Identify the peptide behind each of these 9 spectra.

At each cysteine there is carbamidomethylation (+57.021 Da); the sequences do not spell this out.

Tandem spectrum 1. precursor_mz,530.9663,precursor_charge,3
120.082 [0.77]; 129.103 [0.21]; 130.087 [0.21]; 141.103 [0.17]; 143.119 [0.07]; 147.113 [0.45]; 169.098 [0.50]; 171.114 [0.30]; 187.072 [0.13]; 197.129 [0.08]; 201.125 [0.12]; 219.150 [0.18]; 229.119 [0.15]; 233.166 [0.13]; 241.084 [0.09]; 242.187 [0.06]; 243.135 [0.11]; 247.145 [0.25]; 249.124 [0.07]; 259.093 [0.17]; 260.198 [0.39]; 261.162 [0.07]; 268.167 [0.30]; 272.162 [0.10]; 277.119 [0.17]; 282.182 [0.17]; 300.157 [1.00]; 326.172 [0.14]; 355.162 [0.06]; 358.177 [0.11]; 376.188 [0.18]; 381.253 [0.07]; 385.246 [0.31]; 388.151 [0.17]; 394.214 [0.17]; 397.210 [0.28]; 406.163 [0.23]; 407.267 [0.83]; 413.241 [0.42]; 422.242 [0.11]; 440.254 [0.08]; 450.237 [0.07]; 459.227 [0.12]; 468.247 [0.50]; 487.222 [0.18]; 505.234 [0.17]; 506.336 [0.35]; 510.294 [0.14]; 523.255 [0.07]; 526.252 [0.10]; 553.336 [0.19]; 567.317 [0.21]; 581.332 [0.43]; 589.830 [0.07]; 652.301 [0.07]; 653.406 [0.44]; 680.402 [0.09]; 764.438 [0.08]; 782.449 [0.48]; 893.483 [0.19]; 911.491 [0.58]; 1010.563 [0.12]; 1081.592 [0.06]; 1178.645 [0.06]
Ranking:
1. IGEIPAVEEFVFLK: 0.99
Molecular formula: C77H119N15O21
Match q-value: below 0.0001
Order taken from the database: I1-G2
Assigned peaks:
ion	m/z
immonium F	120.082
y(1)-H2O	129.103
y(1)-NH3	130.087
int. PA-CO	141.103
a(2)	143.119
y(1)	147.113
int. PA	169.098
b(2)	171.114
int. GE	187.072
int. VE-CO	201.125
int. FV-CO	219.150
int. VE	229.119
int. FL-CO	233.166
int. EE-H2O	241.084
y(2)-H2O	242.187
int. EI	243.135
int. FV	247.145
int. EF-CO	249.124
int. EE	259.093
y(2)	260.198
int. FL	261.162
int. PAV	268.167
a(3)	272.162
int. EF	277.119
int. IPA	282.182
b(3)	300.157
int. EFV-H2O	358.177
int. EFV	376.188
int. IPAV	381.253
a(4)	385.246
int. EEF-H2O	388.151
int. FVF	394.214
int. GEIP	397.210
int. EEF	406.163
y(3)	407.267
b(4)	413.241
int. VEEF	505.234
y(4)	506.336
b(5)	510.294
int. EFVF	523.255
int. PAVEE	526.252
a(6)	553.336
b(6)	581.332
y(10)^2	589.830
y(5)	653.406
b(7)	680.402
y(6)-H2O	764.438
y(6)	782.449
y(7)-H2O	893.483
y(7)	911.491
y(8)	1010.563
y(9)	1081.592
y(10)	1178.645

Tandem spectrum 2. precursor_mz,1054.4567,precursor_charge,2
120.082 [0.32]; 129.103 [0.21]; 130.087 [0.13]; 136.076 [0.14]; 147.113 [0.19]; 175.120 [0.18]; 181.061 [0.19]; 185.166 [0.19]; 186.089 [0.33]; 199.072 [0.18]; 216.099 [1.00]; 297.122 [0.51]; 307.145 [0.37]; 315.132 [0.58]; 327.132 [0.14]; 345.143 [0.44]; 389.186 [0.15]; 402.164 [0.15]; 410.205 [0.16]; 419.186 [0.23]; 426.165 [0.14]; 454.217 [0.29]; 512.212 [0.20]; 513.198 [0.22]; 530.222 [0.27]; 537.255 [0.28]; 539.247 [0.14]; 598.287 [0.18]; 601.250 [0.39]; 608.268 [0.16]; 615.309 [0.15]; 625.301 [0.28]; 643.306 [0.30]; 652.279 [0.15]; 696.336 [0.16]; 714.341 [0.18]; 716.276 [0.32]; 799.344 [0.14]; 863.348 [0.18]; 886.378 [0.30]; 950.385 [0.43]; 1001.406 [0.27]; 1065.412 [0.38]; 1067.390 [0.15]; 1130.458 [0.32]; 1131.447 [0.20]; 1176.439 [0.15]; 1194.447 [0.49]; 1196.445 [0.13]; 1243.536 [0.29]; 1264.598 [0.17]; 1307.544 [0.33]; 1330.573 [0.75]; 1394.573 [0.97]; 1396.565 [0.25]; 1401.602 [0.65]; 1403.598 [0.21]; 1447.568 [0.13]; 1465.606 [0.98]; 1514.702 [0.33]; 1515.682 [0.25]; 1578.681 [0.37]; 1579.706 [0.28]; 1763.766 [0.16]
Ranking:
1. SQEGQLASLEDSFDM[Oxidation]FCK: 0.99
Molecular formula: C88H134N22O34S2
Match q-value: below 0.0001
Order taken from the database: S1-Q2
Assigned peaks:
ion	m/z
immonium F	120.082
y(1)-H2O	129.103
y(1)-NH3	130.087
y(1)	147.113
int. GQ	186.089
b(2)-NH3	199.072
b(2)	216.099
int. QEG-H2O	297.122
y(2)	307.145
int. QEG	315.132
b(3)-H2O	327.132
b(3)	345.143
b(4)	402.164
y(3)	454.217
b(5)-H2O	512.212
b(5)-NH3	513.198
b(5)	530.222
y(4)-CH4SO	537.255
y(4)	601.250
a(6)	615.309
b(6)-H2O	625.301
b(6)	643.306
y(5)-CH4SO	652.279
b(7)-H2O	696.336
b(7)	714.341
y(5)	716.276
y(6)-CH4SO	799.344
y(6)	863.348
y(7)-CH4SO	886.378
y(7)	950.385
y(8)-CH4SO	1001.406
y(8)	1065.412
y(9)-CH4SO	1130.458
y(9)-H2O	1176.439
y(9)	1194.447
y(10)-CH4SO	1243.536
y(10)	1307.544
y(11)-CH4SO	1330.573
y(11)	1394.573
y(12)-CH4SO	1401.602
y(12)	1465.606
y(13)	1578.681
y(15)	1763.766

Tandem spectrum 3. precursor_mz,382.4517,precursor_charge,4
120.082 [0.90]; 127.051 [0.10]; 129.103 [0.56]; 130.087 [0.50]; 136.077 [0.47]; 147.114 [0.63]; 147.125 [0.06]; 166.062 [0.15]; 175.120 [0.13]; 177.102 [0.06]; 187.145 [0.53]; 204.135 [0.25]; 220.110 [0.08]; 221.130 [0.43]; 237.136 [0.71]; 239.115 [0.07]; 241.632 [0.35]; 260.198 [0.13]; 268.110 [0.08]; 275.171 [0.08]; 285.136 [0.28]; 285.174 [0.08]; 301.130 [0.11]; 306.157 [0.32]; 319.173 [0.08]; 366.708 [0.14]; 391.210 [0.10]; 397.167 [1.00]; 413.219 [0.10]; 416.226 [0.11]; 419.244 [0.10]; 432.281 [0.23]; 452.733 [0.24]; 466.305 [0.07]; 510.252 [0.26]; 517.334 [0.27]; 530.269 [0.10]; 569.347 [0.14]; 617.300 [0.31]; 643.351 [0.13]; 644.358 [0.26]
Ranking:
1. VHCLLGDYHTALK: 0.99
Molecular formula: C68H107N19O19S
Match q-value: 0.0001
Order taken from the database: V1-H2, G6-D7, T10-A11
Assigned peaks:
ion	m/z
y(1)-H2O	129.103
y(1)-NH3	130.087
immonium Y	136.077
y(1)	147.114
b(2)	237.136
int. HT	239.115
y(2)	260.198
y(5)^2	285.174
int. YH	301.130
y(6)^2	366.708
b(3)	397.167
y(4)	432.281
y(8)^2	452.733
b(4)	510.252
y(5)	569.347

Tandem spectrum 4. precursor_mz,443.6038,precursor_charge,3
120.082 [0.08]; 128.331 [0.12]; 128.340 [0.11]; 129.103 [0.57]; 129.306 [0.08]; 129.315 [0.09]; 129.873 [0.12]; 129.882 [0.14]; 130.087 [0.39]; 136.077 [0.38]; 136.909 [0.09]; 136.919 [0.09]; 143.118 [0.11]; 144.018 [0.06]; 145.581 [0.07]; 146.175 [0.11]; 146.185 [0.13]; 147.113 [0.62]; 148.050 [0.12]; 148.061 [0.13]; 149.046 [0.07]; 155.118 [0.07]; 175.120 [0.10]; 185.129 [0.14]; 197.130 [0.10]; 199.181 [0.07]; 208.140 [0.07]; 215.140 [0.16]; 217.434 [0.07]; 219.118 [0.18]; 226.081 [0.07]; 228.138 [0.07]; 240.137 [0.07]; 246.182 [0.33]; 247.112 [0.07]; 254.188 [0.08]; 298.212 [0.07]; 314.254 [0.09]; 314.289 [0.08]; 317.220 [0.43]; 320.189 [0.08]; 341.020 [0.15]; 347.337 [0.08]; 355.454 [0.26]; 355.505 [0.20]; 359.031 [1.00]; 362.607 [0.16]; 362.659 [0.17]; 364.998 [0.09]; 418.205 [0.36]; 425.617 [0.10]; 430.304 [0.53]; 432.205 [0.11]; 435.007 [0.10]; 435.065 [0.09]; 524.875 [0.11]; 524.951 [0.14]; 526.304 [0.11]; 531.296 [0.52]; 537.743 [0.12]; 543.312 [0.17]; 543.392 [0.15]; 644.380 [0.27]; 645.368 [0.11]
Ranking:
1. KQSVTNQLLAVK: 0.90
Molecular formula: C58H105N17O18
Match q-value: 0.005
Protein match: Cyanate hydratase (CYN, O22683)
Order taken from the database: K1-Q7
Assigned peaks:
ion	m/z
y(1)-H2O	129.103
y(1)-NH3	130.087
y(1)	147.113
b(2)-NH3	240.137
y(2)	246.182
int. LLA	298.212
y(3)	317.220
y(4)	430.304
b(5)-H2O	526.304
y(5)	543.392

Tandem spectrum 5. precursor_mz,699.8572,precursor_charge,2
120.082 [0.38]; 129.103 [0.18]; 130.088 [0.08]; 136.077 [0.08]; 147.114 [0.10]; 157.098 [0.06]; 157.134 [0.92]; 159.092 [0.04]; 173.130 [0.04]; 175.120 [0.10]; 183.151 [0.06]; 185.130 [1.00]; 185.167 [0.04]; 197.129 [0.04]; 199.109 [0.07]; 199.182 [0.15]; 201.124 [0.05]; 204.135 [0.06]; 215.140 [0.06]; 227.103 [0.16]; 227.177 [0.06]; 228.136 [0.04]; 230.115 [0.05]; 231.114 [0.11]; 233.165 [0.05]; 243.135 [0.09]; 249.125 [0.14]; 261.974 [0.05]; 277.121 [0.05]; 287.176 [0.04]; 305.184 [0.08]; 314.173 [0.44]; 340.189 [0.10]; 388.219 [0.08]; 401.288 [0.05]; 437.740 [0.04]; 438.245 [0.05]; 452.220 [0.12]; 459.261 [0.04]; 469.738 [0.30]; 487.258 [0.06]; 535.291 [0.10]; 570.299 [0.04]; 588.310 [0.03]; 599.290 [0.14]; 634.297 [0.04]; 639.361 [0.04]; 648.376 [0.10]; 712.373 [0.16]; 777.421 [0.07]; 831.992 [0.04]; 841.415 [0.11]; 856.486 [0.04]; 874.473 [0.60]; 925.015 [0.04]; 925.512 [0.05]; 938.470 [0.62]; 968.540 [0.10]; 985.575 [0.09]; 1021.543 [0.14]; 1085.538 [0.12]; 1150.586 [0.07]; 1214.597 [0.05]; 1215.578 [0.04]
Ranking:
1. ALEFPELFM[Oxidation]SAK: 0.99
Molecular formula: C65H99N13O19S
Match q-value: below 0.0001
Order taken from the database: A1-L2, S10-A11
Assigned peaks:
ion	m/z
immonium F	120.082
y(1)-H2O	129.103
y(1)-NH3	130.088
y(1)	147.114
a(2)	157.134
b(2)	185.130
int. PE-CO	199.109
y(2)-NH3	201.124
int. LE-CO	215.140
int. PE	227.103
int. LE	243.135
int. EF-CO	249.125
int. EF	277.121
y(3)-H2O	287.176
y(3)	305.184
b(3)	314.173
int. PEL	340.189
y(4)-CH4SO	388.219
y(8)-CH4SO^2	437.740
y(8)-CH4SO^2 isotope	438.245
y(4)	452.220
y(8)^2	469.738
int. LEFP	487.258
y(5)-CH4SO	535.291
y(5)	599.290
int. PELFM[Oxidation]	634.297
y(6)-CH4SO	648.376
y(6)	712.373
y(7)-CH4SO	777.421
y(7)	841.415
y(8)-CH4SO	874.473
y(8)	938.470
y(9)-CH4SO	1021.543
y(9)	1085.538
y(10)-CH4SO	1150.586
y(10)	1214.597

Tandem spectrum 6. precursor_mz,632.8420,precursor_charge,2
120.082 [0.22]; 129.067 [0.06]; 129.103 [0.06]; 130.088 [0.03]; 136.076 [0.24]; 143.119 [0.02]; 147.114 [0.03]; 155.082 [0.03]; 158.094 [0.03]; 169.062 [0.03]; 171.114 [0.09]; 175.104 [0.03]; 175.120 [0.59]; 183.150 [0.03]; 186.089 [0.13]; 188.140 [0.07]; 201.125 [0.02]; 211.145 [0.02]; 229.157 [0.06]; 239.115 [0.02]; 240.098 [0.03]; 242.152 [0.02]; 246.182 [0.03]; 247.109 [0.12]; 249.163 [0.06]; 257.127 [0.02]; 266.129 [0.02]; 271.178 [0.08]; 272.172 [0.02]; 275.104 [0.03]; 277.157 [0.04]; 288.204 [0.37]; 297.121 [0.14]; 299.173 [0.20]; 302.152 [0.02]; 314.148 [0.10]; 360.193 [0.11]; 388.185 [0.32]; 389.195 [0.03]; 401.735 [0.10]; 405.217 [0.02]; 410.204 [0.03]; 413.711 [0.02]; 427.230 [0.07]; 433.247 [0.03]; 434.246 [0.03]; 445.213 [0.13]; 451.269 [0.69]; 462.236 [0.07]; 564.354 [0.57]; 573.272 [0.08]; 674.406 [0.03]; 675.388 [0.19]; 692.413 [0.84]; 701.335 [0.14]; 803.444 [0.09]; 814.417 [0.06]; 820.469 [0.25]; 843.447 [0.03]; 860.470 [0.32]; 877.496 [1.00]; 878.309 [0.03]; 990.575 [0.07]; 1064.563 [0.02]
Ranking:
1. [Gln->pyro-Glu]-QYLGQQLYLR: 0.99
Molecular formula: C59H89N15O16
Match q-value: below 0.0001
Order taken from the database: Q1-Y2
Assigned peaks:
ion	m/z
immonium Y	136.076
int. LG-CO	143.119
y(1)-NH3	158.094
int. LG	171.114
y(1)	175.120
int. GQ	186.089
int. QL	242.152
a(2)	247.109
int. YL-CO	249.163
int. QQ	257.127
y(2)-NH3	271.178
b(2)	275.104
int. YL	277.157
y(2)	288.204
int. LGQ	299.173
int. GQQ	314.148
a(3)	360.193
b(3)	388.185
int. QLY	405.217
int. LGQQ	427.230
y(3)-NH3	434.246
b(4)	445.213
y(3)	451.269
int. YLGQ	462.236
y(4)	564.354
b(5)	573.272
y(5)-NH3	675.388
y(5)	692.413
b(6)	701.335
y(6)-NH3	803.444
b(7)	814.417
y(6)	820.469
y(7)-NH3	860.470
y(7)	877.496
y(8)	990.575

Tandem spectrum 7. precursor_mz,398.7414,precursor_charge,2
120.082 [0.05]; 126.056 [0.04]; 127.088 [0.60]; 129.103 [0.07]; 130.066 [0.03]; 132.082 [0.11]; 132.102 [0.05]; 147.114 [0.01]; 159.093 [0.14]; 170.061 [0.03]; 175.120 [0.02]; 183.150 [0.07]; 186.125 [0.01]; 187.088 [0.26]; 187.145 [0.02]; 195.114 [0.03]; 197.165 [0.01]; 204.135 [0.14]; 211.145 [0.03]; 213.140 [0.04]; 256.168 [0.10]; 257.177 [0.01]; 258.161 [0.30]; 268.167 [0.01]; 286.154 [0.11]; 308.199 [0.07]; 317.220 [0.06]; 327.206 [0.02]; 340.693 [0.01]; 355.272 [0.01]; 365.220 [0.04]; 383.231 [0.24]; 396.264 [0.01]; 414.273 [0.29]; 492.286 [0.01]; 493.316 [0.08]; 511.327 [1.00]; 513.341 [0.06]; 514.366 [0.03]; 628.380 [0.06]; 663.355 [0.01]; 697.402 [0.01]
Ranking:
1. VWPPIGK: 0.99
Molecular formula: C40H61N9O8
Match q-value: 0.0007
Order taken from the database: none
Assigned peaks:
ion	m/z
y(1)-H2O	129.103
y(1)	147.114
immonium W	159.093
int. PI-CO	183.150
y(2)-H2O	186.125
int. PP	195.114
y(2)	204.135
int. PI	211.145
y(5)^2	256.168
a(2)	258.161
int. PIG	268.167
b(2)	286.154
int. PPI	308.199
y(3)	317.220
y(6)-NH3^2	340.693
int. PPIG	365.220
y(4)-H2O	396.264
y(4)	414.273
y(5)	511.327
y(6)	697.402

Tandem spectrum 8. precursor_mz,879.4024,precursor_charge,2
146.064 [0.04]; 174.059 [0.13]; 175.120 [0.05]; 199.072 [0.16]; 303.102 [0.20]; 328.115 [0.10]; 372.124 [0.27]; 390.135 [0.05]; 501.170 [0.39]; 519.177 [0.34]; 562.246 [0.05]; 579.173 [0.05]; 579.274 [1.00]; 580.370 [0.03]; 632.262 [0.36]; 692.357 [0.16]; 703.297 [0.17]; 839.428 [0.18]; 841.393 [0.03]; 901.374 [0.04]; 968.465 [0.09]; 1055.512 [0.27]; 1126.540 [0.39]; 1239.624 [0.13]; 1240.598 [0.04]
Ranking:
1. [Acetyl]-MESEIASEFLPFCR: 0.99
Molecular formula: C77H116N18O25S2
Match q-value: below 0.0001
Order taken from the database: P11-C13
Assigned peaks:
ion	m/z
a(1)	146.064
b(1)	174.059
y(1)	175.120
b(2)	303.102
b(3)-H2O	372.124
b(3)	390.135
b(4)-H2O	501.170
b(4)	519.177
y(4)-NH3	562.246
y(4)	579.274
b(5)	632.262
y(5)	692.357
b(6)	703.297
y(6)	839.428
y(7)	968.465
y(8)	1055.512
y(9)	1126.540
y(10)	1239.624

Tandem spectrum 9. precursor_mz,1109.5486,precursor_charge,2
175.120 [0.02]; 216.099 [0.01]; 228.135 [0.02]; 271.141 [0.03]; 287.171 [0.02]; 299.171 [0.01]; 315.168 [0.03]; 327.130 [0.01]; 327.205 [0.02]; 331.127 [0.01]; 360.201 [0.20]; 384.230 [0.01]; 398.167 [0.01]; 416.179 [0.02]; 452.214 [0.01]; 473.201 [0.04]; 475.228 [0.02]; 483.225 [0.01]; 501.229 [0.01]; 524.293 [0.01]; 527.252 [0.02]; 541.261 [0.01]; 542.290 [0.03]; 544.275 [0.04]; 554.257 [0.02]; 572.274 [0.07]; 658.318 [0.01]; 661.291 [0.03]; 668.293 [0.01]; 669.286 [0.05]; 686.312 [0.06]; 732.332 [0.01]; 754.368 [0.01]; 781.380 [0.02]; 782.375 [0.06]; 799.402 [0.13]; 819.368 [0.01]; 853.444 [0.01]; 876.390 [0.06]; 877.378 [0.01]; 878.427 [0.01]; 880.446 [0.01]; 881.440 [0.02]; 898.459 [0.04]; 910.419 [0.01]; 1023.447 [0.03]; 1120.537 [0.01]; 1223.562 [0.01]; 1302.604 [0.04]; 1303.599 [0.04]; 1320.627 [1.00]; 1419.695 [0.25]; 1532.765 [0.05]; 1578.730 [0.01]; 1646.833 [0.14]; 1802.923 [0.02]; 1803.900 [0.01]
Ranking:
1. AADSAGVNIVPISFGSAGEDGQR: 0.99
Molecular formula: C93H148N28O35
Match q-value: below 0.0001
Order taken from the database: A1-A5, I12-S13, G18-E19, G21-Q22
Assigned peaks:
ion	m/z
y(1)	175.120
int. SAG	216.099
int. NI	228.135
int. GVN	271.141
int. SAGV	315.168
b(4)-H2O	327.130
int. VNI	327.205
int. DSAG	331.127
y(3)	360.201
b(5)-H2O	398.167
b(5)	416.179
b(6)	473.201
y(4)	475.228
a(7)	544.275
b(7)-H2O	554.257
b(7)	572.274
a(8)	658.318
y(6)	661.291
b(8)-H2O	668.293
b(8)-NH3	669.286
b(8)	686.312
y(7)	732.332
b(9)-H2O	781.380
b(9)-NH3	782.375
b(9)	799.402
y(8)	819.368
y(9)	876.390
b(10)-H2O	880.446
b(10)-NH3	881.440
b(10)	898.459
y(10)	1023.447
y(12)	1223.562
y(13)-H2O	1302.604
y(13)-NH3	1303.599
y(13)	1320.627
y(14)	1419.695
y(15)	1532.765
y(16)	1646.833
y(18)	1802.923

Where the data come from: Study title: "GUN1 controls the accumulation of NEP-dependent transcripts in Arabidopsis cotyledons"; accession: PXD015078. Material from Arabidopsis thaliana was analysed. The protease used was trypsin. The data come from Q Exactive.